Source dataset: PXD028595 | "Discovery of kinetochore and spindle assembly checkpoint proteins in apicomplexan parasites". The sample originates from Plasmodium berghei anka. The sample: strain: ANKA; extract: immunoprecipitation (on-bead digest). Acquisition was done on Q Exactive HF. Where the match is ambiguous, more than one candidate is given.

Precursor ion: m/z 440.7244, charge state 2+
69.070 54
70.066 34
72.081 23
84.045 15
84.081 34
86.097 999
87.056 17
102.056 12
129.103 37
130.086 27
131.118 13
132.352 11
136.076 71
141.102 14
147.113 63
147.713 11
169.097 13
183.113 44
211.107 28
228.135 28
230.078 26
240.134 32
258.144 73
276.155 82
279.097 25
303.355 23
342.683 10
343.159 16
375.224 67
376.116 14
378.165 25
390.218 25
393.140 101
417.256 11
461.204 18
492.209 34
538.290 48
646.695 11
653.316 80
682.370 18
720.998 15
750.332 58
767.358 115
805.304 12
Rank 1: INN[Deamidated]YIN[Deamidated]K (very high)
Molecular formula: C39H61N9O14; Calculated monoisotopic mass: 879.4338 Da; Explained intensity: 74%
Fragment annotation: immonium K-NH3 = 84.081, immonium L/I = 86.097, immonium N = 87.056, y1-H2O = 129.103, y1-NH3 = 130.086, immonium Y = 136.076, y1 = 147.113, b2-NH3 = 211.107, b2 = 228.135, int NN[Deamidated] = 230.078, int N[Deamidated]Y = 279.097, b3 = 343.159, y3 = 375.224, int NN[Deamidated]Y = 393.140, y4 = 538.290, y5 = 653.316, y6-NH3 = 750.332, y6 = 767.358